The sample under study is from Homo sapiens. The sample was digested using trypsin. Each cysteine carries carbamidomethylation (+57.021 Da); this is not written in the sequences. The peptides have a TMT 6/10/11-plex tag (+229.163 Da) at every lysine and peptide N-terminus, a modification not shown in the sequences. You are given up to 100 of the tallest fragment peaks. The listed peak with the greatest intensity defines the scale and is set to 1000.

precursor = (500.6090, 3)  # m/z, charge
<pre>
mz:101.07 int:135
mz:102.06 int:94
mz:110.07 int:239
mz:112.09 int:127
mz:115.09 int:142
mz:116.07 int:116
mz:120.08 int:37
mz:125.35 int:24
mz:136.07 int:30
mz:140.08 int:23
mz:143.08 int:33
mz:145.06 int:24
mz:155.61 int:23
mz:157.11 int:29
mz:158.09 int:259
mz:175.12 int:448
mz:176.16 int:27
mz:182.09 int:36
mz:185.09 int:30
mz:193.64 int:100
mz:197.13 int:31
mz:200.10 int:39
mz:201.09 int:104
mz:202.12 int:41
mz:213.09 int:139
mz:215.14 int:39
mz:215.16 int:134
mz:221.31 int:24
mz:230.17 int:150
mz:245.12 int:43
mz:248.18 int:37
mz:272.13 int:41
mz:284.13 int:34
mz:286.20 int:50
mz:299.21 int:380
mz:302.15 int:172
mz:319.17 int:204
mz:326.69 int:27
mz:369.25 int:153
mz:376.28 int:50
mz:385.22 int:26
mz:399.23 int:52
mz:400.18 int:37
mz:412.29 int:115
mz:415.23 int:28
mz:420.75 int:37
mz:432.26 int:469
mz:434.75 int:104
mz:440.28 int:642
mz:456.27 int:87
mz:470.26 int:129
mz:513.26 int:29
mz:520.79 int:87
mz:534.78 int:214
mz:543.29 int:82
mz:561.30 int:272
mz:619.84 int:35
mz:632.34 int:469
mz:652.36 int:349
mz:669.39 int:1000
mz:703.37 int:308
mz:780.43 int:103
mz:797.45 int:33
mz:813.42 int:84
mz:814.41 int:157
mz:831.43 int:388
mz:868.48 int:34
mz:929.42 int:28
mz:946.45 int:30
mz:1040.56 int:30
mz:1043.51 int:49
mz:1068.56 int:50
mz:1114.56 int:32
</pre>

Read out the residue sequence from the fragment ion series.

With a charge of 3+, the precursor at m/z 500.6090 amounts to 1498.805 Da as a neutral molecule.

y ions read from the C-terminal end; the starting point is water plus a proton (19.018):
y1 175.12: +156.10 = R
y3 319.17: +144.05 = maybe G + S; order not shown
y4 432.26: +113.09 = L/I
y5 561.30: +129.04 = E
y6 632.34: +71.04 = A
y7 703.37: +71.03 = A
y8 831.43: +128.06 = Q
y9 946.45: +115.02 = D
y10 1043.51: +97.06 = P
Whole peptide (MH+) minus the last y ion: 456.30 = maybe A + R, or L/I + N, or Q + V, after taking off the terminal +229.16; order not shown

Starting from a proton (1.007), the b series reads from the N-terminus:
b(n) 669.39: +668.38 = a gap, not read here
b(n) 797.45: +128.06 = Q
b(n) 868.48: +71.03 = A
b(n) 1068.56: +200.08 = maybe A + E; order not shown

Reading, N- to C-terminus: <gap 456.30>PDQAAEL<gap 144.05>R (unresolved stretches are given as masses). I and L are not distinguished.

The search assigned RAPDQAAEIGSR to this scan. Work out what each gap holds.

[+229.1629]-RA weighs 456.301, for the gap of 456.30.
GS weighs 144.053, for the gap of 144.05.
Calculated mass 1498.805 Da; observed 1498.805 Da.

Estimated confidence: 0.99
Labelled peaks:
101.07 → Q immonium
102.06 → E immonium
112.09 → R-NH3 immonium
115.09 → internal AA-CO
143.08 → internal AA
145.06 → internal GS
157.11 → y1-H2O
158.09 → y1-NH3
175.12 → y1
185.09 → internal PD-CO
193.64 → b1(2+)
200.10 → internal QA
201.09 → internal AE
213.09 → internal PD
230.17 → tag ion
245.12 → y2-NH3
272.13 → internal AAE
302.15 → y3-NH3
319.17 → y3
326.69 → b4-NH3(2+)
399.23 → b5(2+)
400.18 → internal QAAE
415.23 → y4-NH3
432.26 → y4
434.75 → b6(2+)
440.28 → b2-NH3
470.26 → b7(2+)
513.26 → y10-H2O(2+)
534.78 → b8(2+)
543.29 → y5-H2O
561.30 → y5
619.84 → b10(2+)
632.34 → y6
652.36 → b4-NH3
669.39 → b4
703.37 → y7
780.43 → b5-NH3
797.45 → b5
813.42 → y8-H2O
814.41 → y8-NH3
831.43 → y8
868.48 → b6
946.45 → y9
1043.51 → y10
1068.56 → b8